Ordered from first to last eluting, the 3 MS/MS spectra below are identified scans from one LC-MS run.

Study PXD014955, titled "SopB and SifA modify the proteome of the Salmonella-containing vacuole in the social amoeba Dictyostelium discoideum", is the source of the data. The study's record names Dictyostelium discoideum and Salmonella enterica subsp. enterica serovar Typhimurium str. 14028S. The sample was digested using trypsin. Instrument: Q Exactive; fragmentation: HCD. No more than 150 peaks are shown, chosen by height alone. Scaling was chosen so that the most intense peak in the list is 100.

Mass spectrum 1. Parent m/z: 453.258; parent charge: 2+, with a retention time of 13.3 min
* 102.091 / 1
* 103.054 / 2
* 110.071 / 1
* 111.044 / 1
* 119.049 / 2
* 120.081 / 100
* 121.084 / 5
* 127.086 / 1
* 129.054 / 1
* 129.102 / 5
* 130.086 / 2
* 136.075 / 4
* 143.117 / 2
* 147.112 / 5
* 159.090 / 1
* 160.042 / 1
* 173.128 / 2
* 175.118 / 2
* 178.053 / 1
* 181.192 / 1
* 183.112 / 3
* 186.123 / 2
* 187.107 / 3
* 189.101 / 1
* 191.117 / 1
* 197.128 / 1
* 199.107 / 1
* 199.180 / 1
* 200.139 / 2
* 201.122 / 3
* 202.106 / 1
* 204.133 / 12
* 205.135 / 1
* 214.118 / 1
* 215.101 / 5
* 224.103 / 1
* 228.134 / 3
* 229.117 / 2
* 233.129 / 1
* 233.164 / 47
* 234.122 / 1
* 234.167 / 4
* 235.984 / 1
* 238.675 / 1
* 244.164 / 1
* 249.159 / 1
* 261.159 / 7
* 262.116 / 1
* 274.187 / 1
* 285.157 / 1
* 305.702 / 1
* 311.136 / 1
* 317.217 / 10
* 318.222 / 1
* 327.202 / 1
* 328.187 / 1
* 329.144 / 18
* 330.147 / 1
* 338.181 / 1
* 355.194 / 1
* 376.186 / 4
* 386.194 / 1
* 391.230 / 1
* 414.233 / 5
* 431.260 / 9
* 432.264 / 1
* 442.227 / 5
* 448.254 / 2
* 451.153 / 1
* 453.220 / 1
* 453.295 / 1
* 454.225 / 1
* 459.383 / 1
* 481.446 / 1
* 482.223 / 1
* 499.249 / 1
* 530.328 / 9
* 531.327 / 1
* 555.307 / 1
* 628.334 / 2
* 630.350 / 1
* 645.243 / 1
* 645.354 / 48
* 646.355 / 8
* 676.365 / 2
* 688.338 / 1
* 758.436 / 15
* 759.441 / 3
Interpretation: FLDVNLGK
Certainty: confident
Modified residues: none
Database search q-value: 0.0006
Species: Dictyostelium discoideum
Fragment assignments: 147.112 = y1, 204.133 = y2, 317.217 = y3, 431.260 = y4, 530.328 = y5, 645.354 = y6, 758.436 = y7, 261.159 = b2, 376.186 = b3, 129.102 = y1-H2O, 130.086 = y1-NH3, 186.123 = y2-H2O, 187.107 = y2-NH3, 414.233 = y4-NH3, 628.334 = y6-NH3, 233.164 = a2, 200.139 = internal NL-CO, 201.122 = internal LD-CO, 214.118 = internal VN, 215.101 = internal DV, 228.134 = internal NL, 229.117 = internal LD, 285.157 = internal NLG, 327.202 = internal VNL, 328.187 = internal LDV, 329.144 = internal DVN, 442.227 = internal LDVN, 120.081 = F immonium, 121.084 = F immonium 13C, 205.135 = y2 13C, 234.167 = a2 13C, 318.222 = y3 13C, 330.147 = internal DVN 13C, 432.264 = y4 13C, 531.327 = y5 13C, 646.355 = y6 13C, 759.441 = y7 13C

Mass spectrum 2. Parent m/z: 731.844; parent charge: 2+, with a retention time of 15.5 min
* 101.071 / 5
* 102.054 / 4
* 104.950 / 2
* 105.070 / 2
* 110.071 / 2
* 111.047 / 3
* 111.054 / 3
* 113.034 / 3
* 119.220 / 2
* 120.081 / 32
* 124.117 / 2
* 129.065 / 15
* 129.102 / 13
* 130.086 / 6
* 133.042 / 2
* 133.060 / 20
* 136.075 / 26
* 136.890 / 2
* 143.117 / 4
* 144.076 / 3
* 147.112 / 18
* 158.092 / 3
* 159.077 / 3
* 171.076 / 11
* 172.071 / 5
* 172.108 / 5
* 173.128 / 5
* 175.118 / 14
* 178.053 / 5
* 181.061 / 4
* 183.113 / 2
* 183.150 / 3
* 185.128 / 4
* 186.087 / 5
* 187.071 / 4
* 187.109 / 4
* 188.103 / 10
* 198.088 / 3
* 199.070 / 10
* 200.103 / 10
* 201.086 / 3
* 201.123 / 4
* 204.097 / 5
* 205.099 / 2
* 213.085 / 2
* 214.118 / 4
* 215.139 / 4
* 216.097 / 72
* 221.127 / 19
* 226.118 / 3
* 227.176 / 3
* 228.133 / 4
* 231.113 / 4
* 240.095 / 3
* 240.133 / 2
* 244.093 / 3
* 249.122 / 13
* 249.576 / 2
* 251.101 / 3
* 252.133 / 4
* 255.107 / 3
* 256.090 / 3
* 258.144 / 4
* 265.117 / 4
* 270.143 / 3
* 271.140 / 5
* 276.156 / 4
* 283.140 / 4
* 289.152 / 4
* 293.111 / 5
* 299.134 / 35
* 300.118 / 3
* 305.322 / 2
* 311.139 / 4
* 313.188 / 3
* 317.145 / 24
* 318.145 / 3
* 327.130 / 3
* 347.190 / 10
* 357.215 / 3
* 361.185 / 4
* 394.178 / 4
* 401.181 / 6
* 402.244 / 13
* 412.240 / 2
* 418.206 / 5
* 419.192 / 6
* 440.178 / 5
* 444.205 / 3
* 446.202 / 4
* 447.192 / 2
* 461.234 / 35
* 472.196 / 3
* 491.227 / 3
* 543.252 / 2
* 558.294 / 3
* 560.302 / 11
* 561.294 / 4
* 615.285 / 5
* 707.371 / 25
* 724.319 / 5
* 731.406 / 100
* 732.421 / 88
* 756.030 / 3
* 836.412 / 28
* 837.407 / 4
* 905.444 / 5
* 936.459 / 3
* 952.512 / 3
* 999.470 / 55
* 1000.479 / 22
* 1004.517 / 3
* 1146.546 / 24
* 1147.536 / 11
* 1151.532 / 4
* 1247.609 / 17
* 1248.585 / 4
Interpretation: TNTFYEFVNAEK
Certainty: confident
Modified residues: none
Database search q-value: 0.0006
Species: Dictyostelium discoideum
Fragment assignments: 147.112 = y1, 276.156 = y2, 347.190 = y3, 461.234 = y4, 560.302 = y5, 707.371 = y6, 836.412 = y7, 999.470 = y8, 1146.546 = y9, 216.097 = b2, 317.145 = b3, 129.102 = y1-H2O, 130.086 = y1-NH3, 258.144 = y2-H2O, 444.205 = y4-NH3, 198.088 = b2-H2O, 199.070 = b2-NH3, 299.134 = b3-H2O, 300.118 = b3-NH3, 446.202 = b4-H2O, 188.103 = a2, 289.152 = a3, 158.092 = internal NA-CO, 186.087 = internal NA, 201.086 = internal AE, 214.118 = internal VN, 221.127 = internal TF-CO, 231.113 = internal TF-H2O, 249.122 = internal TF, 265.117 = internal YE-CO, 293.111 = internal YE, 311.139 = internal FY, 361.185 = internal FVN, 440.178 = internal FYE, 102.054 = E immonium, 120.081 = F immonium, 136.075 = Y immonium, 318.145 = b3 13C, 1000.479 = y8 13C

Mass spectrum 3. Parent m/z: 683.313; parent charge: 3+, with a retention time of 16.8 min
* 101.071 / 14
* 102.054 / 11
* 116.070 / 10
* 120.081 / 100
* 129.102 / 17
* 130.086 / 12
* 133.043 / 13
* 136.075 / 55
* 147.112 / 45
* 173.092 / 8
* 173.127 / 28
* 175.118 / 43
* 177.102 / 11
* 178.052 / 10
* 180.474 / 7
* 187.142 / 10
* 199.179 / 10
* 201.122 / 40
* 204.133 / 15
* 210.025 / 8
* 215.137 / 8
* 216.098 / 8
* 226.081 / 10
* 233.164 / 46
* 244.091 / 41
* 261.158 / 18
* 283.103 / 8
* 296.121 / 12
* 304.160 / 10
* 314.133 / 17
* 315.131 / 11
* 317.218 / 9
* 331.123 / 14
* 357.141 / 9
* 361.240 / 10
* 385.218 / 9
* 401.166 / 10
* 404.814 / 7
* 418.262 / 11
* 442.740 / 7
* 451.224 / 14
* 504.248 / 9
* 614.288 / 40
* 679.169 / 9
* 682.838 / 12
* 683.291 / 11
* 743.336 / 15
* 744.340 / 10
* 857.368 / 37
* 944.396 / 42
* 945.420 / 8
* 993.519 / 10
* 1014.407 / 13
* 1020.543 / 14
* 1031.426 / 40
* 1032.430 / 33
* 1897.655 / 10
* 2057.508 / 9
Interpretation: LFNESPTDLSSNEYFER
Certainty: confident
Modified residues: none
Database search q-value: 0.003
Species: Dictyostelium discoideum
Fragment assignments: 175.118 = y1, 304.160 = y2, 451.224 = y3, 614.288 = y4, 743.336 = y5, 857.368 = y6, 944.396 = y7, 1031.426 = y8, 261.158 = b2, 504.248 = b4, 1014.407 = y8-NH3, 233.164 = a2, 173.127 = internal LS-CO, 201.122 = internal LS, 216.098 = internal NE-CO, 226.081 = internal NE-H2O, 244.091 = internal NE, 296.121 = internal ESP-H2O, 314.133 = internal ESP, 331.123 = internal NES, 401.166 = internal SPTD, 102.054 = E immonium, 120.081 = F immonium, 136.075 = Y immonium, 744.340 = y5 13C, 1032.430 = y8 13C